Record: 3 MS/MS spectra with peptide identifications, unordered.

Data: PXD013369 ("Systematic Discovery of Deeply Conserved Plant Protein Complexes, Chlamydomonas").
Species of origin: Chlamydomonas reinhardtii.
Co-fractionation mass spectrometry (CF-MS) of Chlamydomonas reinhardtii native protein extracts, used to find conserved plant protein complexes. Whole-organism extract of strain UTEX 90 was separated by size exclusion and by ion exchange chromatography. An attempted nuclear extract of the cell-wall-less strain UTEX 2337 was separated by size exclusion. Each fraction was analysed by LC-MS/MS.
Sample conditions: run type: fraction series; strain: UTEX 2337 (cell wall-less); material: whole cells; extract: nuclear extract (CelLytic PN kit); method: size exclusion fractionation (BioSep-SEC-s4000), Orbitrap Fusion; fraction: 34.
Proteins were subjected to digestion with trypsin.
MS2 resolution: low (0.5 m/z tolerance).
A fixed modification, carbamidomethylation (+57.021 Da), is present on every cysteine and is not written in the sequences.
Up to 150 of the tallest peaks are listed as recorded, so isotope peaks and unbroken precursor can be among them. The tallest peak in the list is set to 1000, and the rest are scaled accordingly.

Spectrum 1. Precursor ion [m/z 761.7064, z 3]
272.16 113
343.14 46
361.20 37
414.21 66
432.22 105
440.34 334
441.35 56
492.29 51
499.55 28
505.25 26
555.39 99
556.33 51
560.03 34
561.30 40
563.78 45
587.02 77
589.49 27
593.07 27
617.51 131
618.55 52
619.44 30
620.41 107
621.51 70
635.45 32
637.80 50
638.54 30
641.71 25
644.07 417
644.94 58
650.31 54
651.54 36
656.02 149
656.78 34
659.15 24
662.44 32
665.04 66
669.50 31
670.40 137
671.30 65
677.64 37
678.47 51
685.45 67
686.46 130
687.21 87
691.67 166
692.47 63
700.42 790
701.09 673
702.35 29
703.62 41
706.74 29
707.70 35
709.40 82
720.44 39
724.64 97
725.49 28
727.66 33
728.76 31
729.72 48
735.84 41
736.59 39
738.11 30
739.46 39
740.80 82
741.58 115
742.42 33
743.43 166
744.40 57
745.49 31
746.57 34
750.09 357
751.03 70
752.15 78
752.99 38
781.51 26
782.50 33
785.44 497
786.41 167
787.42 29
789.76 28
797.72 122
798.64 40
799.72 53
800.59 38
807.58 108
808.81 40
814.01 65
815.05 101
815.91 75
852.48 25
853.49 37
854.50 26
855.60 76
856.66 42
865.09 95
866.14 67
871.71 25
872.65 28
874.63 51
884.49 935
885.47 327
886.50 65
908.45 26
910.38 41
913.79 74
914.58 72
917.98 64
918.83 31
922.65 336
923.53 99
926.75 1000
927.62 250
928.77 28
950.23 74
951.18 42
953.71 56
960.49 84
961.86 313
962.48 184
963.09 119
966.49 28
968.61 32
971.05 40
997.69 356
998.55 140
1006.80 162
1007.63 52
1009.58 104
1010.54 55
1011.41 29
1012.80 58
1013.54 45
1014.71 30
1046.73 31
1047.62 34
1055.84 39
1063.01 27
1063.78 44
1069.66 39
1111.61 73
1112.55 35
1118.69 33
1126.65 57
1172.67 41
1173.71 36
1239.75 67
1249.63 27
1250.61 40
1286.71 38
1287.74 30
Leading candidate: ASMAAPRPGAVYNIVDDDPAPR (prob. 0.99)
Error: -6.1 ppm
Intensity explained: 52%
Backbone bonds with an ion: 14 of 21
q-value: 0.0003
Fragment ions: y17(2+) = 926.75, y8 = 884.49, b14(2+) = 700.42, y7 = 785.44, b13(2+) = 644.07, b15(2+) = 750.09, y19(2+) or y9 = 997.69, b18(2+) = 922.65, y4 = 440.34, y8 iso1 = 885.47, y18(2+) = 961.86, y7 iso1 = 786.41, b14-H2O(2+) = 691.67, b20(2+) = 1006.80, y6 = 670.40, y2 or b3-H2O = 272.16, b16(2+) = 807.58, b5 = 432.22, b11 = 1009.58, y5 = 555.39, b17(2+) = 865.09, y20(3+) = 709.40, y10 = 1111.61, b7 = 685.45, y6 iso1 = 671.30, y4 iso1 = 441.35, b11 iso1 = 1010.54, b12 = 1172.67, b13 = 1286.71, b4 = 361.20, b12 iso1 = 1173.71, y10 iso1 = 1112.55, b8 = 782.50, b13 iso1 = 1287.74

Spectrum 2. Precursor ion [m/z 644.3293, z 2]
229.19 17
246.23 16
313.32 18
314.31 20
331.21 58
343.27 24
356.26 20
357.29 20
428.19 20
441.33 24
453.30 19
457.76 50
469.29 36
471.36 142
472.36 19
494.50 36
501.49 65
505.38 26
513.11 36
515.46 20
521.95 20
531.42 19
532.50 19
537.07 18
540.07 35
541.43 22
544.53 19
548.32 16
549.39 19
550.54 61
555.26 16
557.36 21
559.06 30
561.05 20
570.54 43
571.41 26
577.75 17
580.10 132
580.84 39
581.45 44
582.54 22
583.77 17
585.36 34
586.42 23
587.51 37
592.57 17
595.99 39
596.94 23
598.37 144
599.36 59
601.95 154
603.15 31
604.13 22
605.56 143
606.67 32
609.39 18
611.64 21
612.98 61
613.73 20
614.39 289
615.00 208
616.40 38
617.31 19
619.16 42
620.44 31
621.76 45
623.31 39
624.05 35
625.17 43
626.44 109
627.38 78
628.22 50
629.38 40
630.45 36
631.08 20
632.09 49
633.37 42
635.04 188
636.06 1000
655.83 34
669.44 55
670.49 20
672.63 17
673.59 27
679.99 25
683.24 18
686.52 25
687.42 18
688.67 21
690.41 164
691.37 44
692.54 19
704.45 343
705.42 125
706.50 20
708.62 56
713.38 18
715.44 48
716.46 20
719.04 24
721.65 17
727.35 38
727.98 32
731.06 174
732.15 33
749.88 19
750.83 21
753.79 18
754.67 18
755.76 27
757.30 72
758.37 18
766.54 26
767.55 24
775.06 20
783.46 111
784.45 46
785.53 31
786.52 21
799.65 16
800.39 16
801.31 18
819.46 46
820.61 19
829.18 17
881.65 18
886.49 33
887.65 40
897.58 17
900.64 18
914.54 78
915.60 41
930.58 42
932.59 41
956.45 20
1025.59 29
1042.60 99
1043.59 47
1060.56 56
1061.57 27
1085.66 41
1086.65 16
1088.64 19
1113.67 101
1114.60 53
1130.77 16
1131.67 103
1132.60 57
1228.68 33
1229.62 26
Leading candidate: RAQLEANMQAR (prob. 0.99)
Error: -5.7 ppm
Intensity explained: 18%
Backbone bonds with an ion: 9 of 10
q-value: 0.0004
Fragment ions: y6 = 690.41, b5 = 598.37, b7 = 783.46, y10 = 1131.67, b10 = 1113.67, b9 = 1042.60, b5 iso1 = 599.36, y10 iso1 = 1132.60, y9 = 1060.56, b6 = 669.44, y7 = 819.46, b7 iso1 = 784.45, b5-NH3 = 581.45, y6 iso1 = 691.37, y8 = 932.59, b4 = 469.29, b9-NH3 = 1025.59, y9 iso1 = 1061.57, y4 = 505.38, b7-NH3 = 766.54, a4 = 441.33, b5-NH3 iso1 = 582.54, b6 iso1 = 670.49, y7 iso1 = 820.61

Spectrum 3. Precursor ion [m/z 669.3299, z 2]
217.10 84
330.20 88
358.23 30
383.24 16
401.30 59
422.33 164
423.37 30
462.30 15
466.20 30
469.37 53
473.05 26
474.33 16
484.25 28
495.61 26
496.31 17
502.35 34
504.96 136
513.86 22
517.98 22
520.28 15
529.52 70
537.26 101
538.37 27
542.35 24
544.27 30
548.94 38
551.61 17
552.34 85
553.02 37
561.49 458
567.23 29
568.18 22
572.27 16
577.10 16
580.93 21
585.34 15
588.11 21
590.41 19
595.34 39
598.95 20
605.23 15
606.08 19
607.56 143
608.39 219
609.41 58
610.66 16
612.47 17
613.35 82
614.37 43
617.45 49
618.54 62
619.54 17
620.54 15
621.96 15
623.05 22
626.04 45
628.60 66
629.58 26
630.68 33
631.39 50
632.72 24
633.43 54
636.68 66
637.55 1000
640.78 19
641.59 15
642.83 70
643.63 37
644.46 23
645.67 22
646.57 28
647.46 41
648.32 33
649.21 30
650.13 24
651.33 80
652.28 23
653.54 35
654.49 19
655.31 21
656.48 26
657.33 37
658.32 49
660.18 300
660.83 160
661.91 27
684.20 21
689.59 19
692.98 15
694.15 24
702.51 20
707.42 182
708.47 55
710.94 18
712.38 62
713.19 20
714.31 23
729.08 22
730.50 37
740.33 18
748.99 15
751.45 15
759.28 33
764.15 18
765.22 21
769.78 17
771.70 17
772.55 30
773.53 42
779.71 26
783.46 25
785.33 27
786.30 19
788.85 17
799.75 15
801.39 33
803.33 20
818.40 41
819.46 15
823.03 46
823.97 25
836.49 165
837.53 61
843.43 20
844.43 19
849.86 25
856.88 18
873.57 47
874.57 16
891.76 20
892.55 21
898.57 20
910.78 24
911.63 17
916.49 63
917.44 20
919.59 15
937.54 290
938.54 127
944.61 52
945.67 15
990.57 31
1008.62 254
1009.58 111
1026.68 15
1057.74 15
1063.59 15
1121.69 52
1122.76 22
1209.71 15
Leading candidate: SEIATEVADM[Oxidation]KK (prob. 0.99)
Error: -6.9 ppm
Intensity explained: 46%
Backbone bonds with an ion: 8 of 11
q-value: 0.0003
Fragment ions: y10(2+) = 561.49, p-H2O(2+) = 660.18, y8 = 937.54, y9 = 1008.62, y5 = 608.39, y6 = 707.42, y7 = 836.49, y3 = 422.33, y9(2+) = 504.96, y8 iso1 = 938.54, y9 iso1 = 1009.58, y4 = 537.26, b3 = 330.20, y10-H2O(2+) = 552.34, b2 = 217.10, b6-H2O = 613.35, b9 = 916.49, b7-H2O = 712.38, y7 iso1 = 837.53, b4 = 401.30, y5 iso1 = 609.41, y6 iso1 = 708.47, y10 = 1121.69, b6 = 631.39, b6-H2O iso1 = 614.37, b7 = 730.50, b5 = 502.35, b8 = 801.39, y9-H2O = 990.57, y3 iso1 = 423.37, b5-H2O = 484.25, y4 iso1 = 538.37, b8-H2O = 783.46, y10 iso1 = 1122.76, b7-H2O iso1 = 713.19, b9 iso1 = 917.44